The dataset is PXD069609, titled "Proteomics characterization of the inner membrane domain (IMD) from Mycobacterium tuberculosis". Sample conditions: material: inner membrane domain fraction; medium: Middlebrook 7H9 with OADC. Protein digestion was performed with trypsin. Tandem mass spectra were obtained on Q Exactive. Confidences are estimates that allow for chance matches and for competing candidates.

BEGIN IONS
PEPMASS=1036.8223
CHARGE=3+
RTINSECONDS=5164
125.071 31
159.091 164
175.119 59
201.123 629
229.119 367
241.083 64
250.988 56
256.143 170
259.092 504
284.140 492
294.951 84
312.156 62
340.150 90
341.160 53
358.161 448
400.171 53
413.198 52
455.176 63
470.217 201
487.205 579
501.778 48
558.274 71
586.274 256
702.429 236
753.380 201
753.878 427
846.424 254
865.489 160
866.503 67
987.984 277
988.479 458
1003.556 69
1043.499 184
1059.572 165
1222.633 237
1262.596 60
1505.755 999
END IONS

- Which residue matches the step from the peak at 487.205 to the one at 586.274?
  The spacing of 99.069 matches valine (V), whose residue mass is 99.068.

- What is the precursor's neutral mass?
  Using (m/z − 1.00728) × 3, the mass is 3107.445 Da.

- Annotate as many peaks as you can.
  immonium W at 159.091; y1 at 175.119; a2 at 201.123; b2 at 229.119; int. EE-H2O at 241.083; int. PW-CO at 256.143; int. EE at 259.092; int. PW at 284.140; b3-H2O at 340.150; b3 at 358.161; int. PWW at 470.217; b4 at 487.205; y8^2 at 501.778; a5 at 558.274; b5 at 586.274; y6 at 702.429; y13^2 at 753.380; y14^2 at 846.424; y7 at 865.489; y7 13C at 866.503; y16^2 at 987.984; y16^2 13C at 988.479; y17-NH3^2 at 1043.499; y9 at 1059.572; y10 at 1222.633; y13 at 1505.755

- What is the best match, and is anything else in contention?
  {"DIEEVMTTSQPWWPADYGHYGPLFIR": "near certain, 99%"}

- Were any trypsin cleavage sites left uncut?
  No missed sites.

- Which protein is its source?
  Catalase-peroxidase (katG, P9WIE5), residues 79 to 104.